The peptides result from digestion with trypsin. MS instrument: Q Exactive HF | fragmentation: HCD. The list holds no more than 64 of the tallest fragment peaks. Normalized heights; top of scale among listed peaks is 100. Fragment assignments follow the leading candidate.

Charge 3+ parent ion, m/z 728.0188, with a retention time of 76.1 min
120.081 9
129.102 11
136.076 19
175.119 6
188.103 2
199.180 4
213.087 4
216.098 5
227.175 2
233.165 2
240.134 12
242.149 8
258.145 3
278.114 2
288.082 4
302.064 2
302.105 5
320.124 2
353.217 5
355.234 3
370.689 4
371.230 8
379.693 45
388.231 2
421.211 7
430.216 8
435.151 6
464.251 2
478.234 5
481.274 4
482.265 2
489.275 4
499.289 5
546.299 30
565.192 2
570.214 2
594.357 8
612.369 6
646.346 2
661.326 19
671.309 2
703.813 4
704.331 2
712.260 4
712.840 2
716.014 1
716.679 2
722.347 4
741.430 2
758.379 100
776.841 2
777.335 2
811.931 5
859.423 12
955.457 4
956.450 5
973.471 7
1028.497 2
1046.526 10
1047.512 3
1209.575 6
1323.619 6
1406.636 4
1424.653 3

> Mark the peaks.
- 175.119: y1
- 388.231: y3
- 489.275: y4
- 546.299: y5
- 661.326: y6
- 758.379: y7
- 379.693: y7^2
- 859.423: y8
- 430.216: y8^2
- 973.471: y9
- 258.145: b2
- 371.230: b3
- 499.289: b4
- 612.369: b5
- 1046.526: b9
- 1209.575: b10
- 1323.619: b11
- 1424.653: b12
- 712.840: b12^2
- 370.689: y7-18^2
- 421.211: y8-18^2
- 955.457: y9-18
- 956.450: y9-17
- 478.234: y9-18^2
- 776.841: y14-18^2
- 777.335: y14-17^2
- 240.134: b2-18
- 353.217: b3-18
- 481.274: b4-18
- 482.265: b4-17
- 594.357: b5-18
- 741.430: b6-18
- 1028.497: b9-18
- 704.331: b12-17^2
- 722.347: parent-17^3
- 188.103: internal NT-28
- 213.087: internal PD
- 216.098: internal NT
- 242.149: internal LQ
- 278.114: internal YN
- 288.082: internal GDD
- 320.124: internal FGD
- 355.234: internal LQI
- 435.151: internal FGDD
- 120.081: imm. F
- 136.076: imm. Y

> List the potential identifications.
EKLQIFGDDYNTPDGTNVR
ID confidence: firm, 99%

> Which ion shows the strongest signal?
m/z 758.379 represents y7, namely the last 7 residues (PDGTNVR), charge 1+.

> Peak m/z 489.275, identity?
For m/z 489.275, the assignment is y4: the last 4 residues (TNVR), charge 1+.

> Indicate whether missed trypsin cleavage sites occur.
1 in total, after K2.

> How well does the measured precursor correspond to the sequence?
The error is +0.3 ppm relative to the theoretical m/z of 728.0186.